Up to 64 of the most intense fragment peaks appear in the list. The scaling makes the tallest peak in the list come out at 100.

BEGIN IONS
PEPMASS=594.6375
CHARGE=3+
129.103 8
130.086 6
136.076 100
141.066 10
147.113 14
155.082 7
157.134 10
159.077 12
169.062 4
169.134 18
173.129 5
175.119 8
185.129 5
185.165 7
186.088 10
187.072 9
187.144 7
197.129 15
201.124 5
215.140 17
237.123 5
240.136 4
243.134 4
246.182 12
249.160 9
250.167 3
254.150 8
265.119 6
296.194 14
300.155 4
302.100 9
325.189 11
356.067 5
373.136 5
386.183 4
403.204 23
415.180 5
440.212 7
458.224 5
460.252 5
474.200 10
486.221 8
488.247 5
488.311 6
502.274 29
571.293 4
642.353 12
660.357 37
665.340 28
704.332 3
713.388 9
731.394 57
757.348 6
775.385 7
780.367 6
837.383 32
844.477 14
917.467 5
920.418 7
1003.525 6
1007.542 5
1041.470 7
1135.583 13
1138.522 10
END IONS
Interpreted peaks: 147.113 -> y1; 246.182 -> y2; 488.311 -> y4; 660.357 -> y6; 731.394 -> y7; 844.477 -> y8; 1007.542 -> y9; 187.072 -> b2; 704.332 -> b7; 129.103 -> y1-H2O; 130.086 -> y1-NH3; 642.353 -> y6-H2O; 713.388 -> y7-H2O; 169.062 -> b2-H2O; 757.348 -> b8-H2O; 920.418 -> b9-H2O; 159.077 -> a2; 157.134 -> int LA-CO; 169.134 -> int PV-CO; 185.129 -> int LA; 197.129 -> int PV; 215.140 -> int EI-CO; 237.123 -> int YT-CO; 243.134 -> int EI; 254.150 -> int PVG; 265.119 -> int YT; 302.100 -> int GDE; 325.189 -> int PVGA; 373.136 -> int AGDE; 415.180 -> int GDEI; 136.076 -> imm. Y
Sequence: GQ[Deamidated]YTPVGAYLAGDEIVK
Estimated probability: 0.80
Not ruled out: something else (0.20)
Measured neutral mass: 1780.891 Da

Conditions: Organism of origin: Sordaria macrospora. Experimental condition: material: mycelium; medium: Sordaria Westergaard's medium with 50 nM biotin and 40 mg/L arginine; time: 4 days growth; treatment: biotin boost 10 µM, 30 min; extract: biotin affinity purification (Strep-Tactin). Proteolysis was carried out with trypsin. Spectra were acquired on Q Exactive HF. The software merged each recognised isotope cluster into one peak at charge 1.